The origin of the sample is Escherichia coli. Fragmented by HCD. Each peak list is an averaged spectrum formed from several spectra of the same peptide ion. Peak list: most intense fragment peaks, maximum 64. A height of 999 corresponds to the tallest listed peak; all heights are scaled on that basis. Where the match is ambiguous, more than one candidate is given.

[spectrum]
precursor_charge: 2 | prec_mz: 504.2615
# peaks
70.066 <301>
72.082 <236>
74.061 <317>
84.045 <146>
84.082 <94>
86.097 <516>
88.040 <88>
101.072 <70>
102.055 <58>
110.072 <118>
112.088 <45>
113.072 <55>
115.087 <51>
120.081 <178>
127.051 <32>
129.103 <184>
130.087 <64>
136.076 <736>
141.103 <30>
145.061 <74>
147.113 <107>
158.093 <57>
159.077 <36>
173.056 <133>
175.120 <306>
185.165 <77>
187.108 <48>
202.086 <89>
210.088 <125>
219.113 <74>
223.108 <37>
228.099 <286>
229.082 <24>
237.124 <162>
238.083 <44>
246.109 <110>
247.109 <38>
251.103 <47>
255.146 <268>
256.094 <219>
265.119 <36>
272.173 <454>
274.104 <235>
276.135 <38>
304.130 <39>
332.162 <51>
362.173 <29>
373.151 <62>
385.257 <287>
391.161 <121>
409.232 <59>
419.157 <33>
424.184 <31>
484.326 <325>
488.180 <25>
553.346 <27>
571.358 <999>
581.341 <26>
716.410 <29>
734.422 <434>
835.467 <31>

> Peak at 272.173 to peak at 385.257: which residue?
The match is leucine or isoleucine (L/I): gap 113.084, residue mass 113.084.

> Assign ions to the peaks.
y1+ +R (175.120), y2+ +P (272.173), y3+ +I (385.257), y4+ +V (484.326), y5+ +S (571.358), y6+ +Y (734.422), y7+ +T (835.467), b2+ +DG (173.056), b3+ +T (274.104), y1-NH3+ (158.093), y2-NH3+ (255.146), y5-H2O+ (553.346), y6-H2O+ (716.410), y7-H2O++ (409.232), b3-H2O+ (256.094), b4-H2O+ (419.157), a1+ (88.040), a2+ (145.061), a3+ (246.109), GT internal (159.077), SV internal (187.108), YS-CO internal (223.108), TY-CO internal (237.124), TY-H2O internal (247.109), YS internal (251.103), TY internal (265.119), imm P (70.066), imm V (72.082), imm T (74.061), imm L/I (86.097), imm R-NH3 (112.088), imm Y (136.076)

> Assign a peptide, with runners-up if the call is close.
{"DGTYSVIPR": "almost certain"}

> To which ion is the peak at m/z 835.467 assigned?
mz=835.467; ion=y7+; description=the last 7 residues (TYSVIPR), charge 1+